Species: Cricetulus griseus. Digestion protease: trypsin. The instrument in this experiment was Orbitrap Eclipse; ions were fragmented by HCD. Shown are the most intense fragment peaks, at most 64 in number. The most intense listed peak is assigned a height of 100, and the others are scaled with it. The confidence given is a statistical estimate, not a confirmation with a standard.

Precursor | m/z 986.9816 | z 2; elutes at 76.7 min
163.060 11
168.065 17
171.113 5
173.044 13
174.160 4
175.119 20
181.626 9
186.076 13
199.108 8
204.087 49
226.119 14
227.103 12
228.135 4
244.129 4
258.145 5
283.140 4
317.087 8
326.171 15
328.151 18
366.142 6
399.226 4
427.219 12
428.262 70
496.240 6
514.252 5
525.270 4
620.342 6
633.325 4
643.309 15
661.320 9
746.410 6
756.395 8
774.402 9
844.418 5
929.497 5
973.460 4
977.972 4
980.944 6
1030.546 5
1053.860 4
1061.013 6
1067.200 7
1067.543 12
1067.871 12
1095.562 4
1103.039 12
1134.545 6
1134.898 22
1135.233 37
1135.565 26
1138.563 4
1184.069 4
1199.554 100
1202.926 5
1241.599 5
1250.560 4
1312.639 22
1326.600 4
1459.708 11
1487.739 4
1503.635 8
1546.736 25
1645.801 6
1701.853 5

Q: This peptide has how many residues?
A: Length: 18 residues.

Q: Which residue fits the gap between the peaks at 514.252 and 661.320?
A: A difference of 147.068 is observed; it matches phenylalanine (F), residue mass 147.068.

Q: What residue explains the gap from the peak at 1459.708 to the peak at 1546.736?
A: The peaks are 87.028 apart, matching serine (S) with residue mass 87.032.

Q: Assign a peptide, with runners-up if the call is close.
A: TPEVSFLPEEATEDPGVR
ID confidence: very strong

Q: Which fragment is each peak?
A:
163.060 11 ?
168.065 17 ?
171.113 5 a2
173.044 13 ?
174.160 4 ?
175.119 20 y1
181.626 9 ?
186.076 13 ?
199.108 8 b2
204.087 49 ?
226.119 14 ?
227.103 12 internal PE
228.135 4 ?
244.129 4 ?
258.145 5 ?
283.140 4 ?
317.087 8 ?
326.171 15 internal PEV
328.151 18 b3
366.142 6 ?
399.226 4 a4
427.219 12 b4
428.262 70 y4
496.240 6 b5-18
514.252 5 b5
525.270 4 ?
620.342 6 ?
633.325 4 a6
643.309 15 b6-18
661.320 9 b6
746.410 6 a7
756.395 8 b7-18
774.402 9 b7
844.418 5 y8
929.497 5 ?
973.460 4 y9
977.972 4 parent-18(2+)
980.944 6 ?
1030.546 5 ?
1053.860 4 ?
1061.013 6 ?
1067.200 7 ?
1067.543 12 ?
1067.871 12 ?
1095.562 4 ?
1103.039 12 ?
1134.545 6 ?
1134.898 22 ?
1135.233 37 ?
1135.565 26 ?
1138.563 4 ?
1184.069 4 ?
1199.554 100 y11
1202.926 5 ?
1241.599 5 ?
1250.560 4 ?
1312.639 22 y12
1326.600 4 ?
1459.708 11 y13
1487.739 4 ?
1503.635 8 ?
1546.736 25 y14
1645.801 6 y15
1701.853 5 ?

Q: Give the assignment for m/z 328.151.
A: That's b3 at m/z 328.151, in other words the first 3 residues (TPE), charge 1+.

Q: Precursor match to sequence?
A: m/z calculated: 986.9786. Resulting error: +3.1 ppm.

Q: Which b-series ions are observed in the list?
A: b2, b3, b4, b5, b6 and b7.